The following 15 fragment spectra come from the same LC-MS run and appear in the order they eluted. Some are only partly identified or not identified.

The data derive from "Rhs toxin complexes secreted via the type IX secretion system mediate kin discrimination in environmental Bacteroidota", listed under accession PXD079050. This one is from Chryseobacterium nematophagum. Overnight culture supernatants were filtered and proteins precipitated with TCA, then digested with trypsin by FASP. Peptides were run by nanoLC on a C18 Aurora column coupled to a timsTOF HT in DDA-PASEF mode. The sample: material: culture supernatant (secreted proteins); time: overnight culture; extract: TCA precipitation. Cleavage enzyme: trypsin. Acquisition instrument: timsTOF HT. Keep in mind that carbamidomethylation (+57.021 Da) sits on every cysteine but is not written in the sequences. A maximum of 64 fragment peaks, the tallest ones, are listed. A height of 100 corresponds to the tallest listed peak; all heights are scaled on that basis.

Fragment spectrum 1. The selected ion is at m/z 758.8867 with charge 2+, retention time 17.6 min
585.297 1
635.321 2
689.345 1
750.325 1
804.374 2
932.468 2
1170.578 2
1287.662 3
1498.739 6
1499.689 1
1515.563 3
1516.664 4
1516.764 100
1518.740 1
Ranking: {"TQQQVKDQVDAEK": "high, 90%"}
Peak identities: 585.297 -> b5, 635.321 -> y11-H2O²⁺, 689.345 -> y6, 804.374 -> y7, 932.468 -> y8, 1170.578 -> b10, 1287.662 -> y11, 1516.764 -> prec

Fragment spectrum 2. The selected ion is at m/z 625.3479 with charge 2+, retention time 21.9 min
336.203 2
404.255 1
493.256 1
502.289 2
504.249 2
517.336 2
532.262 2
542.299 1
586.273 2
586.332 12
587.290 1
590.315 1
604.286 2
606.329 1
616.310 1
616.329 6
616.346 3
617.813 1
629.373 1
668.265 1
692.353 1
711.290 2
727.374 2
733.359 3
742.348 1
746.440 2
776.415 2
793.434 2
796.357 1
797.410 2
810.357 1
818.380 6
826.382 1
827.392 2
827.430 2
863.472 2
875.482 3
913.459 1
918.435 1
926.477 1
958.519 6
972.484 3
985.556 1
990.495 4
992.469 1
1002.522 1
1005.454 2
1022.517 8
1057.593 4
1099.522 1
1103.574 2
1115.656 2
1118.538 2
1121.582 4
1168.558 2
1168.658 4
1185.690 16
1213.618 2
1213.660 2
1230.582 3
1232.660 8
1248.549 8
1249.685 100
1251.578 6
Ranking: {"KVM(ox)ETQIGSIK": "high, 90%"}
Peak identities: 404.255 -> y4, 504.249 -> b4, 517.336 -> y5, 587.290 -> b5-H2O, 616.346 -> prec-H2O²⁺, 733.359 -> b6, 746.440 -> y7, 875.482 -> y8, 958.519 -> y9-CH4SO, 972.484 -> b9-H2O, 990.495 -> b9, 1022.517 -> y9, 1057.593 -> y10-CH4SO, 1103.574 -> b10, 1121.582 -> y10, 1249.685 -> prec

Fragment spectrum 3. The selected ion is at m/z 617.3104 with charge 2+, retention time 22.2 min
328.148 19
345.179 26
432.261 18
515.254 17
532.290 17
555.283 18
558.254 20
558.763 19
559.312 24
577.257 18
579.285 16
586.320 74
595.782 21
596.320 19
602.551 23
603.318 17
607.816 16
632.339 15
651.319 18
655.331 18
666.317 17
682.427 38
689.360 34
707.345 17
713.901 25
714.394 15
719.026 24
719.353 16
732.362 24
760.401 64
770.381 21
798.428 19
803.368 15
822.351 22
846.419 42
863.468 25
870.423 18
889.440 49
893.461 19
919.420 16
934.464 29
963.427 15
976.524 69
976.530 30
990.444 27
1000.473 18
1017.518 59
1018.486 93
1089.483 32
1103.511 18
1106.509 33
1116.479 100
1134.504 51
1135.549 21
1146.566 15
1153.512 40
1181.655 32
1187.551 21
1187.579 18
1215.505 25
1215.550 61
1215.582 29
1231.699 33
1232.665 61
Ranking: {"SKEEAEQWVK": "very high, 99%"}
Peak identities: 328.148 -> b3-NH3, 345.179 -> b3, 432.261 -> y3, 689.360 -> y5, 760.401 -> y6, 889.440 -> y7, 1000.473 -> y8-H2O, 1018.486 -> y8, 1146.566 -> y9

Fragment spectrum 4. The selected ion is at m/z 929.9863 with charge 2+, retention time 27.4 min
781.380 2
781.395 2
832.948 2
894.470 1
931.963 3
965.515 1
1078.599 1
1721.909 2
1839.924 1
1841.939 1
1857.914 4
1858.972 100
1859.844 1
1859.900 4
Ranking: {"HGKETIDLEIKEQYR": "high, 90%"}
Peak identities: 781.380 -> b7, 832.948 -> y13²⁺, 894.470 -> b8, 965.515 -> y7, 1078.599 -> y8, 1721.909 -> y14, 1858.972 -> prec

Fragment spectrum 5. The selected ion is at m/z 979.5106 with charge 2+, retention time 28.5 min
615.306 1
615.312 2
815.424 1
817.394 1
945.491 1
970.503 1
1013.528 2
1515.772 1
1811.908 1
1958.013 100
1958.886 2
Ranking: {"ISEITSGEKPSLTPDANAK": "high, 90%"}
Peak identities: 615.312 -> y6, 817.394 -> b8, 945.491 -> b9, 970.503 -> prec-H2O²⁺, 1013.528 -> y10, 1515.772 -> y15, 1811.908 -> b18, 1958.013 -> prec

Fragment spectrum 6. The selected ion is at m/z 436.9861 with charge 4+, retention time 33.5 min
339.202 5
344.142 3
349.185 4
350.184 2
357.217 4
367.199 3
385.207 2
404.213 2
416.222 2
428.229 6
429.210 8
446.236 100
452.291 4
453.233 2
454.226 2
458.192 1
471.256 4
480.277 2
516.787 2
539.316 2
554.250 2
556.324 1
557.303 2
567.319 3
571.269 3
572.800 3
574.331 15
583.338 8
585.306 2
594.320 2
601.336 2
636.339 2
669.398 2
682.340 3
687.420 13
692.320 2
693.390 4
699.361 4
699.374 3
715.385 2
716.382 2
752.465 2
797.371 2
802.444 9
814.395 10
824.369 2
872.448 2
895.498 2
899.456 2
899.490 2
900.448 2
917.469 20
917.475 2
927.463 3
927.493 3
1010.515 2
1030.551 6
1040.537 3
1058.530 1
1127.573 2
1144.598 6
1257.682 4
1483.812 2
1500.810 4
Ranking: {"MIDKLNIDDIKPSSR": "very high, 99%"}
Peak identities: 349.185 -> y3, 357.217 -> internal-IDK, 428.229 -> y4-H2O, 429.210 -> y4-NH3, 446.236 -> y4, 458.192 -> internal-NIDD, 471.256 -> internal-DKLN, 556.324 -> y5-H2O, 557.303 -> y5-NH3, 572.800 -> y10²⁺, 574.331 -> y5, 583.338 -> b5-H2O, 601.336 -> b5, 669.398 -> y6-H2O, 687.420 -> y6, 693.390 -> y12²⁺, 715.385 -> b6, 802.444 -> y7, 899.456 -> y8-H2O, 900.448 -> y8-NH3, 917.469 -> y8, 1030.551 -> y9, 1058.530 -> b9, 1127.573 -> y10-NH3, 1144.598 -> y10, 1257.682 -> y11, 1483.812 -> b13, 1500.810 -> y13

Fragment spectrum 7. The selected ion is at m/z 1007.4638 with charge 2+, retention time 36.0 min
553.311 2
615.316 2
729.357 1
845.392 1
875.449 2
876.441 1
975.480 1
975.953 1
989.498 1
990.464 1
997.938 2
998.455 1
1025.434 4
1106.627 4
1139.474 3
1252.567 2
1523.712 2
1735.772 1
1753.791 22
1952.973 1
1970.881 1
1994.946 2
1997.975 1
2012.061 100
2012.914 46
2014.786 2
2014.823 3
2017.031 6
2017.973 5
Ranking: {"M(ox)LPGM(ox)TVINPCDYNQTK": "high, 90%"}
Peak identities: 875.449 -> b8, 989.498 -> b9, 998.455 -> prec-H2O²⁺, 1025.434 -> y8, 1139.474 -> y9, 1252.567 -> y10, 1735.772 -> y15-H2O, 1753.791 -> y15

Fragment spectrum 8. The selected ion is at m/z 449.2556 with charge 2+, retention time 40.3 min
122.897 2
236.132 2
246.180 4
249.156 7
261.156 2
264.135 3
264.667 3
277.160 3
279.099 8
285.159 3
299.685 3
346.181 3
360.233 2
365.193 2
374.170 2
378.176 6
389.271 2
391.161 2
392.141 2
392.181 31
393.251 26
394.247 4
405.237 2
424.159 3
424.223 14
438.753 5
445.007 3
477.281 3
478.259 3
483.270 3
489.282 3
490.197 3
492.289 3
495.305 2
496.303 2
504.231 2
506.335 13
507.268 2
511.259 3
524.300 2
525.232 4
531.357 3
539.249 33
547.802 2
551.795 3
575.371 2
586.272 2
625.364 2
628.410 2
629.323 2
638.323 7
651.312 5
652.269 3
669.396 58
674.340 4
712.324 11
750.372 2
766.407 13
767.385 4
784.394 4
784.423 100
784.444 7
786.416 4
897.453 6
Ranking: {"IDYIFVK": "very high, 99%"}
Peak identities: 246.180 -> y2, 279.099 -> internal-DY, 374.170 -> b3-H2O, 392.181 -> b3, 393.251 -> y3, 424.223 -> internal-YIF, 506.335 -> y4, 539.249 -> internal-DYIF, 669.396 -> y5, 766.407 -> y6-H2O, 767.385 -> y6-NH3, 784.423 -> y6

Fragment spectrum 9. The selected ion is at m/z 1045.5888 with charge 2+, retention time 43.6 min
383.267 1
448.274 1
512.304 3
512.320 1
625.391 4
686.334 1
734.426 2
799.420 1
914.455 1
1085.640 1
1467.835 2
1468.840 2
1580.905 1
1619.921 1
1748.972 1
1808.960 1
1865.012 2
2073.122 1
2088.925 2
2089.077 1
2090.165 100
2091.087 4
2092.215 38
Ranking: {"IIDESQLDTSKVSILTTVK": "high, 90%"}
Peak identities: 448.274 -> y4, 686.334 -> b6, 799.420 -> b7, 914.455 -> b8, 1619.921 -> y15, 1748.972 -> y16, 2090.165 -> prec

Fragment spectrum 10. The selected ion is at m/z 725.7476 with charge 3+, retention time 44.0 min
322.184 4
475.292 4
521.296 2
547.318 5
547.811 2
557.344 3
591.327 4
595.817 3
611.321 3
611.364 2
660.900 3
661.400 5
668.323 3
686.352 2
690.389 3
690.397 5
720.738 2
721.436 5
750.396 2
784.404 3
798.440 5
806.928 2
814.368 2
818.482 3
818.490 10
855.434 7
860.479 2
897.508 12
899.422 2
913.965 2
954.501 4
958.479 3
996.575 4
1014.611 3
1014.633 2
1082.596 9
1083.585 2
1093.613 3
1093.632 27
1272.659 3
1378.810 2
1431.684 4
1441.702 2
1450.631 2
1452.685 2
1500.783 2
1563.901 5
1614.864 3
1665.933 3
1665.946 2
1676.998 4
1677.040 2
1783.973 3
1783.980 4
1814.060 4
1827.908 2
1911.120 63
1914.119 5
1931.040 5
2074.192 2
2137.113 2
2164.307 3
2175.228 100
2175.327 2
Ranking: {"TYPHLKDVKPVVLYEFVK": "very high, 99%"}
Peak identities: 475.292 -> internal-VVLY, 547.318 -> y9²⁺, 591.327 -> internal-PHLKD, 611.364 -> y10²⁺, 660.900 -> y11²⁺, 668.323 -> y5-NH3, 690.397 -> internal-PHLKDV, 798.440 -> y6, 855.434 -> b7, 897.508 -> y7, 954.501 -> b8, 996.575 -> y8, 1082.596 -> b9, 1093.632 -> y9, 1563.901 -> y13, 1676.998 -> y14, 1814.060 -> y15, 1911.120 -> y16, 2074.192 -> y17, 2175.228 -> prec

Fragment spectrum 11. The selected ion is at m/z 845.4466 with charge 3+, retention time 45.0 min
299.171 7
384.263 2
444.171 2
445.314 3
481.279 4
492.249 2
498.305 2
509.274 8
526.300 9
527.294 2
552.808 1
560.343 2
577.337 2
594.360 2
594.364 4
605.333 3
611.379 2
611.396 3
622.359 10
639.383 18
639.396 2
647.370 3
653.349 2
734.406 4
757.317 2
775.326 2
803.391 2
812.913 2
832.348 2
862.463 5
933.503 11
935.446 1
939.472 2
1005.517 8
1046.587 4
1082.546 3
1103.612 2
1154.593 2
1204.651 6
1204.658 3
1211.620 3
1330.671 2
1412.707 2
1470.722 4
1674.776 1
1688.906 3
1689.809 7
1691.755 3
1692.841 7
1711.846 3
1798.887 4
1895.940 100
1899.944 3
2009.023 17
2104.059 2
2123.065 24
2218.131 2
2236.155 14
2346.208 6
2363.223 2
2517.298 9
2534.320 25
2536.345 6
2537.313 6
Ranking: {"IGQLNLPSSGDFTTGLAQSSDIGKK": "very high, 99%"}
Peak identities: 299.171 -> b3, 444.171 -> internal-PSSGD, 445.314 -> y4, 498.305 -> a5, 509.274 -> b5-NH3, 526.300 -> b5, 560.343 -> y5, 622.359 -> b6-NH3, 639.383 -> b6, 647.370 -> y6, 653.349 -> y13²⁺, 734.406 -> y7, 812.913 -> y16²⁺, 862.463 -> y8, 933.503 -> y9, 939.472 -> y19-H2O²⁺, 1046.587 -> y10, 1082.546 -> b11, 1103.612 -> y11, 1204.651 -> y12, 1211.620 -> b12-H2O, 1330.671 -> b13, 1470.722 -> b15-H2O, 1711.846 -> y17, 1798.887 -> y18, 1895.940 -> y19, 2009.023 -> y20, 2123.065 -> y21, 2218.131 -> y22-H2O, 2236.155 -> y22, 2346.208 -> y23-H2O, 2534.320 -> prec

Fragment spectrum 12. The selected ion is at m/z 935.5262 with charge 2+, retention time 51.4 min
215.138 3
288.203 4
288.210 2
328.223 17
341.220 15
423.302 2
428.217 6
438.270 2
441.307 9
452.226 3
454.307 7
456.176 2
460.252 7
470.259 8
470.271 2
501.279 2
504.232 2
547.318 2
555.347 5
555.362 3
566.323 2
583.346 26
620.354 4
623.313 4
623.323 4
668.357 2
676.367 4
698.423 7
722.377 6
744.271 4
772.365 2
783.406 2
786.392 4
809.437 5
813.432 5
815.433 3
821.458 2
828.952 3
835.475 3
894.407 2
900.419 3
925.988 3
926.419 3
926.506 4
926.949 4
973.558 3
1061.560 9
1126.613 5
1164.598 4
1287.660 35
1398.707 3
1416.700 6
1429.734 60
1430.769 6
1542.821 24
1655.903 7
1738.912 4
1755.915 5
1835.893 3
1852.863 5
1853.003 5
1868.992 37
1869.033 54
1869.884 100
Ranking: {"TILLPNEDYILFYKK": "high, 90%"}
Peak identities: 215.138 -> b2, 328.223 -> b3, 438.270 -> y3, 441.307 -> b4, 698.423 -> y5, 1429.734 -> y11, 1542.821 -> y12, 1655.903 -> y13

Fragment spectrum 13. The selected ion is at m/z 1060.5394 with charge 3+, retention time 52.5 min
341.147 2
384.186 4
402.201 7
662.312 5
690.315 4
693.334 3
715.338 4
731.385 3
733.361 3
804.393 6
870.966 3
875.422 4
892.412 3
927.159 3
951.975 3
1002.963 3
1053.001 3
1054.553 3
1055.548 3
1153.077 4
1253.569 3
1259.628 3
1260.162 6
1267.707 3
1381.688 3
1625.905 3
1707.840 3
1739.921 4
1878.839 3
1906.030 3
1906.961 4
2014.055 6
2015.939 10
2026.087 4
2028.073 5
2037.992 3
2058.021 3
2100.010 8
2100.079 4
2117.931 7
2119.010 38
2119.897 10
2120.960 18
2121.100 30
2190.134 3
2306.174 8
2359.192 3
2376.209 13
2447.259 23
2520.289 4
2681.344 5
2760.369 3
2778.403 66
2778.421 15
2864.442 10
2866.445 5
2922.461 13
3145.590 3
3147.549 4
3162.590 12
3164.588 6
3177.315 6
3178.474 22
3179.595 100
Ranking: {"GSLGSPYAAADYTSVNPELGTLEDFKHLVK": "high, 90%"}
Peak identities: 341.147 -> internal-NPE, 384.186 -> b5-H2O, 402.201 -> b5, 662.312 -> b7, 715.338 -> b8-H2O, 733.361 -> b8, 804.393 -> b9, 875.422 -> b10, 1153.077 -> y20²⁺, 1259.628 -> y23²⁺, 1625.905 -> y14, 1739.921 -> y15, 2190.134 -> y19, 2359.192 -> y21-NH3, 2376.209 -> y21, 2447.259 -> y22, 2681.344 -> y24, 2760.369 -> y25-H2O, 2778.403 -> y25, 2922.461 -> y27, 3179.595 -> prec

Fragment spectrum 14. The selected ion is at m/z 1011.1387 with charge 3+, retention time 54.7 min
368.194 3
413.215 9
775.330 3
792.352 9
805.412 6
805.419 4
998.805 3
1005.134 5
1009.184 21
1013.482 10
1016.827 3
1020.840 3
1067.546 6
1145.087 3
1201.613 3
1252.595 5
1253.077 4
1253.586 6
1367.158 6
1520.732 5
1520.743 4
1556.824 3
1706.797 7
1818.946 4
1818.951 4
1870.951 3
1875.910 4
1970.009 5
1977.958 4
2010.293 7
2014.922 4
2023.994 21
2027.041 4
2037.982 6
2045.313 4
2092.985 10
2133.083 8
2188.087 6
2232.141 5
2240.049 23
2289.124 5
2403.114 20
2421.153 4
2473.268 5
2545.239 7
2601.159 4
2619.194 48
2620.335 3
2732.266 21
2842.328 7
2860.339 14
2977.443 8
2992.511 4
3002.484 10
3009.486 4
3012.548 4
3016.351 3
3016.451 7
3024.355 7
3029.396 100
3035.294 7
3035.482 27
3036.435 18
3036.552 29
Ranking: {"GNQIDTYFDTAVADPFRDLENDSQATK": "high, 90%"}
Peak identities: 413.215 -> b4, 775.330 -> b7-NH3, 792.352 -> b7, 1005.134 -> prec-H2O³⁺, 1252.595 -> y22²⁺, 1520.732 -> y13, 1706.797 -> y15, 1977.958 -> y18, 2092.985 -> y19, 2240.049 -> y20, 2403.114 -> y21, 2601.159 -> y23-H2O, 2619.194 -> y23, 2732.266 -> y24, 2842.328 -> y25-H2O, 2860.339 -> y25

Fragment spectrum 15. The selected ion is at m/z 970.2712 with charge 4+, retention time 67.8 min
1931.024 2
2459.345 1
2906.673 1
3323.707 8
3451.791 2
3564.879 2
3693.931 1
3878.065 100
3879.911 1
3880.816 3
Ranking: {"AIELKPDMANAHQNLVYTIIGDDAKVVDEINALRK": "low, 60%"}
Peak identities: 2459.345 -> y22, 3323.707 -> y30, 3451.791 -> y31, 3564.879 -> y32, 3693.931 -> y33, 3878.065 -> prec